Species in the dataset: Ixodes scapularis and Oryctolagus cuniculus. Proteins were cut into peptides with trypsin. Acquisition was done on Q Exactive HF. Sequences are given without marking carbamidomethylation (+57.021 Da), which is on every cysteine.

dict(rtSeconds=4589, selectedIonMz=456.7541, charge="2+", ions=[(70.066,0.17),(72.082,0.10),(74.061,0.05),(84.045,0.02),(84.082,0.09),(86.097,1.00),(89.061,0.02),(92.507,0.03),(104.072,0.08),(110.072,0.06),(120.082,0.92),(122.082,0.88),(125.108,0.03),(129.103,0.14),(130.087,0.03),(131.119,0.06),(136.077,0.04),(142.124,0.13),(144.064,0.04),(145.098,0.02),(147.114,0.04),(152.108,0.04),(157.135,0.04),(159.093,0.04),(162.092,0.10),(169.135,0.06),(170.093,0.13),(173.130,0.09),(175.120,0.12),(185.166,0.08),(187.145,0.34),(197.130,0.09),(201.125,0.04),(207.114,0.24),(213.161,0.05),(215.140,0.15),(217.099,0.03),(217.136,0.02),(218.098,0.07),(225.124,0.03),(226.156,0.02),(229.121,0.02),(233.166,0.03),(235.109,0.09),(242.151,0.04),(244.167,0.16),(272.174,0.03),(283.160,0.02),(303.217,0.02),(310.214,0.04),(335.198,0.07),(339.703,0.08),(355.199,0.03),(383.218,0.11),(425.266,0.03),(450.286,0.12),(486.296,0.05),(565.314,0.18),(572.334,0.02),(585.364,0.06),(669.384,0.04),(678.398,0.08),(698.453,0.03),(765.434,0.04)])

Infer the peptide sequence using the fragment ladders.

The precursor, m/z 456.7541 with charge state 2+, has neutral mass 911.494 Da.

y series, reading in from the C-terminus, initial value water plus a proton (19.018):
y1 175.120: +156.102 = R
y2 303.217: +128.097 = K
y3 450.286: +147.069 = F
y4 565.314: +115.028 = D
y5 678.398: +113.084 = L/I
y6 765.434: +87.036 = S
Going from the last y ion to the whole peptide (MH+): 147.07 = F

The peptide in the match is FSLDFKR, at 911.487 Da by calculation. The ladders do not distinguish L from I.

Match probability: 0.99
Ion assignments:
175.12,y1
303.22,y2
450.29,y3
565.31,y4
283.16,y4++
678.40,y5
339.70,y5++
765.43,y6
383.22,y6++
235.11,b2
217.10,b2-H2O
207.11,a2
173.13,internal SL-CO
201.13,internal SL
229.12,internal LD
84.08,imm K-NH3
86.10,imm L/I
120.08,imm F